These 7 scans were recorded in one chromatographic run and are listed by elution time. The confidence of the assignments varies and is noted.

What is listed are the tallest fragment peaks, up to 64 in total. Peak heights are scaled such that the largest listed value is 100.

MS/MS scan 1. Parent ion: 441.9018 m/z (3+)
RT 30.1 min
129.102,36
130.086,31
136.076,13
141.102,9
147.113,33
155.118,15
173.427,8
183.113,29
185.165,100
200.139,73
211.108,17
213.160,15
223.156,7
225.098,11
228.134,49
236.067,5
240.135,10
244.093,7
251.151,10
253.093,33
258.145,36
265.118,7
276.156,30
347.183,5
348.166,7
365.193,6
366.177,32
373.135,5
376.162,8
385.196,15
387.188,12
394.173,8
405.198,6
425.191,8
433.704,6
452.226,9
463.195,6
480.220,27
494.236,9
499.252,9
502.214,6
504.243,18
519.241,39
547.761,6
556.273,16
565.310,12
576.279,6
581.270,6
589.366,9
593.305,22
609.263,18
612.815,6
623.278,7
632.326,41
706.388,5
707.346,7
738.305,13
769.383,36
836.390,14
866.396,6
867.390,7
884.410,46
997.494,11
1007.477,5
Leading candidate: VLNIDHLNEEK
How sure: 99%
Alternative assignments: n/a
Mods: none
Cleavages seen: 10 of 10
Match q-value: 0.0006
Matched peaks: {"129.102": "y1-H2O", "130.086": "y1-NH3", "147.113": "y1", "185.165": "a2", "200.139": "LN-CO internal", "213.160": "b2", "223.156": "HL-CO internal", "225.098": "DH-CO internal", "228.134": "LN internal", "244.093": "NE internal", "251.151": "HL internal", "253.093": "DH internal", "258.145": "y2-H2O", "276.156": "y2", "365.193": "HLN internal", "366.177": "IDH internal", "373.135": "NEE internal", "385.196": "y6^2+", "387.188": "y3-H2O", "405.198": "y3", "433.704": "y7-H2O^2+", "480.220": "NIDH internal", "494.236": "HLNE internal", "499.252": "y8^2+", "502.214": "y4-NH3", "519.241": "y4", "547.761": "y9-NH3^2+", "556.273": "y9^2+", "612.815": "y10^2+", "632.326": "y5", "769.383": "y6", "866.396": "y7-H2O", "867.390": "y7-NH3", "884.410": "y7", "997.494": "y8"}

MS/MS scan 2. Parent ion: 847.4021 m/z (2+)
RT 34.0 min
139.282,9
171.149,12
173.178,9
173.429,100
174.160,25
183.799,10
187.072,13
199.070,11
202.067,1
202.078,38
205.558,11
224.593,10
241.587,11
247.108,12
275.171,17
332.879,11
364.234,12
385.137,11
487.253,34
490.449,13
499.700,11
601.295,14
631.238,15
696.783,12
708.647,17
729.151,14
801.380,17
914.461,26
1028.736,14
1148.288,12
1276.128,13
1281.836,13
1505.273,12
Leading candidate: unassigned

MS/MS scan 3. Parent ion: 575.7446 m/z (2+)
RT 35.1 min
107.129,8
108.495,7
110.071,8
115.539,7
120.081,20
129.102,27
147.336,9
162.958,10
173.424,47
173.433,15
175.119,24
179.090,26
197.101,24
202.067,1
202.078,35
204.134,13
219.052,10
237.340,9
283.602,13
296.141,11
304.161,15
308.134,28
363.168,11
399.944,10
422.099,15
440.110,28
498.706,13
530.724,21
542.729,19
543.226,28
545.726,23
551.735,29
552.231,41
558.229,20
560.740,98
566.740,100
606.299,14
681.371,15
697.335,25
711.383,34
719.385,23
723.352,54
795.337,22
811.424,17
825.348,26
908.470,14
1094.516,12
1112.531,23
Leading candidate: unassigned

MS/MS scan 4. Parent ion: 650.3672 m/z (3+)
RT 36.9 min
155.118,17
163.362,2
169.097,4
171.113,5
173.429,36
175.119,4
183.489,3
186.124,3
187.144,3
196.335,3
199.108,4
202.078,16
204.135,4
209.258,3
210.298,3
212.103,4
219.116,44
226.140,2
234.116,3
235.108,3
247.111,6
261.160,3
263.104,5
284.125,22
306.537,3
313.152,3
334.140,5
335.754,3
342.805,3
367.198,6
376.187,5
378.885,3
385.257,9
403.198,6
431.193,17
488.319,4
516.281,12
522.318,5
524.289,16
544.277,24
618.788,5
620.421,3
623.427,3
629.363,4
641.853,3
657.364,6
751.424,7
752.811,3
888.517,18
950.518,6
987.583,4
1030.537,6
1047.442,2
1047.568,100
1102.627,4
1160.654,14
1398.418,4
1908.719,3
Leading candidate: no confident match
Some peaks fit a peptide that may have been co-isolated: M(ox)VPADFLIPAQTQHPIR (3+), giving y1 175.119, b2 247.111, y3 385.257, y4 522.318, y6 751.424, y8 950.518, y9 1047.568, y10 1160.654

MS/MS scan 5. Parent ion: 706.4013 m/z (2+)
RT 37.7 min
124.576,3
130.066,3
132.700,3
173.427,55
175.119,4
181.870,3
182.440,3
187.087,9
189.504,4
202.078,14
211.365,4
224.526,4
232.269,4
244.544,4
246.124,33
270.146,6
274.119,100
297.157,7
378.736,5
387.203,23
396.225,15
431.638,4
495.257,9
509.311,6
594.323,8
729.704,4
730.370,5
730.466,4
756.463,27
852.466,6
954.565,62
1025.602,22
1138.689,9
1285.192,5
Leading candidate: SWIAPTPQAVITK
How sure: 85%
Alternative assignments: another sequence or form (prob. 15%)
Mods: none
Cleavages seen: 4 of 12
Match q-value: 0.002
Matched peaks: {"246.124": "a2", "270.146": "APT internal", "274.119": "b2", "297.157": "PQA internal", "378.736": "y7^2+", "387.203": "b3", "396.225": "PQAV internal", "495.257": "PTPQA internal", "509.311": "PQAVI internal", "594.323": "PTPQAV internal", "756.463": "y7", "954.565": "y9", "1025.602": "y10", "1138.689": "y11"}

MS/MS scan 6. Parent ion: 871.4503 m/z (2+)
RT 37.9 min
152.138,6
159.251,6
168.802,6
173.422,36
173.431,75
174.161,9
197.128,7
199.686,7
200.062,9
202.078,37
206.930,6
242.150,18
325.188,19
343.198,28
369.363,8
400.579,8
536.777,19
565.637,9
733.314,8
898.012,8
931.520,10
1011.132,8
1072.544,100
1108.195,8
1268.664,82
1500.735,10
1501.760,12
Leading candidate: IQTMPVPGPGESPLYR
How sure: 90%
Alternative assignments: n/a
Mods: none
Cleavages seen: 4 of 15
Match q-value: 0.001
Protein: Mitochondrial carnitine/acylcarnitine carrier protein (MCAT, B5X1L1)
Matched peaks: {"197.128": "PV internal", "242.150": "b2", "325.188": "b3-H2O", "343.198": "b3", "536.777": "y10^2+", "1072.544": "y10", "1268.664": "y12"}

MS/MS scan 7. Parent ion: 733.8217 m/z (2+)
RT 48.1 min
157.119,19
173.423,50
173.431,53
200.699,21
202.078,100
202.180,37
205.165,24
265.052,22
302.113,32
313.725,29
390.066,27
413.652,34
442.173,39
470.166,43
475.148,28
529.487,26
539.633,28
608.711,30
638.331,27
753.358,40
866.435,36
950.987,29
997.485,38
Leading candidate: (pyro)-QGDWMIDYVSNR
How sure: 90%
Alternative assignments: n/a
Mods: cyclisation to pyroglutamate on the N-terminus
Cleavages seen: 4 of 11
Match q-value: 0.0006
Matched peaks: {"442.173": "a4", "470.166": "b4", "638.331": "y5", "753.358": "y6", "866.435": "y7", "997.485": "y8"}

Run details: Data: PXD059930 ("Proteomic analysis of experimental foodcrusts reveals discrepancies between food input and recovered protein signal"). Protease used: trypsin. These are HCD spectra acquired on Orbitrap Fusion.